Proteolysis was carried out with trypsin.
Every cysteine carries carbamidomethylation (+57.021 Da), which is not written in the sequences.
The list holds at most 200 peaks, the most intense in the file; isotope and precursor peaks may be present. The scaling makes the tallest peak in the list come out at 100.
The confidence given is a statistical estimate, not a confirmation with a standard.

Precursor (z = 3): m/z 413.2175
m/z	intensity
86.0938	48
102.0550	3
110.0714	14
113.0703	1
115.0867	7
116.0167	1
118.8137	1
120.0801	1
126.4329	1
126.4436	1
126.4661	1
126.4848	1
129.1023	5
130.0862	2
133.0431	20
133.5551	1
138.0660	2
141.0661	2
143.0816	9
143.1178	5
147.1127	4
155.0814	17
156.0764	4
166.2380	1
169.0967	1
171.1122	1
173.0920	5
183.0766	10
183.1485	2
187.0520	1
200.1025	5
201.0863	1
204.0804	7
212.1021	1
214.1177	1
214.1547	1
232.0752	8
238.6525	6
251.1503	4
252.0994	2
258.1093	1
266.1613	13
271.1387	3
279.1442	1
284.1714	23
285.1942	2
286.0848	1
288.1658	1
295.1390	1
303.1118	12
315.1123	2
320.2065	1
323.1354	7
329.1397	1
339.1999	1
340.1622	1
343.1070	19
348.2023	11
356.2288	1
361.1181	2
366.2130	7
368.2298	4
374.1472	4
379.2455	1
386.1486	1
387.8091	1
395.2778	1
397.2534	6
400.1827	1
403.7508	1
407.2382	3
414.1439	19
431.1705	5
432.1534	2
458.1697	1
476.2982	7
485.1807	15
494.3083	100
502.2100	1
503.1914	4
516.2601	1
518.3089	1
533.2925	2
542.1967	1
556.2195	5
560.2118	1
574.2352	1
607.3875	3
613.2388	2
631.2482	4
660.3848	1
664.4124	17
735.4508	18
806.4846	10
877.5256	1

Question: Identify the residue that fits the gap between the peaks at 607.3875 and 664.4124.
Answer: The residue matching the gap of 57.0249 is glycine (G), residue mass 57.0215.

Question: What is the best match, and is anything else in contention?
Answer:
  EACAAAGIPLHK (0.99)

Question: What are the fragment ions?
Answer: 147.1127 -> y1; 284.1714 -> y2; 397.2534 -> y3; 494.3083 -> y4; 607.3875 -> y5; 664.4124 -> y6; 735.4508 -> y7; 368.2298 -> y7 2+; 806.4846 -> y8; 403.7508 -> y8 2+; 877.5256 -> y9; 201.0863 -> b2; 361.1181 -> b3; 432.1534 -> b4; 503.1914 -> b5; 574.2352 -> b6; 631.2482 -> b7; 129.1023 -> y1-H2O; 130.0862 -> y1-NH3; 266.1613 -> y2-H2O; 379.2455 -> y3-H2O; 476.2982 -> y4-H2O; 183.0766 -> b2-H2O; 343.1070 -> b3-H2O; 485.1807 -> b5-H2O; 556.2195 -> b6-H2O; 613.2388 -> b7-H2O; 102.0550 -> a1; 173.0920 -> a2; 115.0867 -> internal AA-CO; 143.0816 -> internal AA; 143.1178 -> internal GI-CO; 171.1122 -> internal GI; 200.1025 -> internal AAG; 204.0804 -> internal AC-CO; 214.1177 -> internal AAA; 232.0752 -> internal AC; 251.1503 -> internal LH; 271.1387 -> internal AAAG; 303.1118 -> internal ACA; 339.1999 -> internal AGIP; 348.2023 -> internal PLH; 374.1472 -> internal ACAA; 110.0714 -> immonium H; 133.0431 -> immonium C(cam)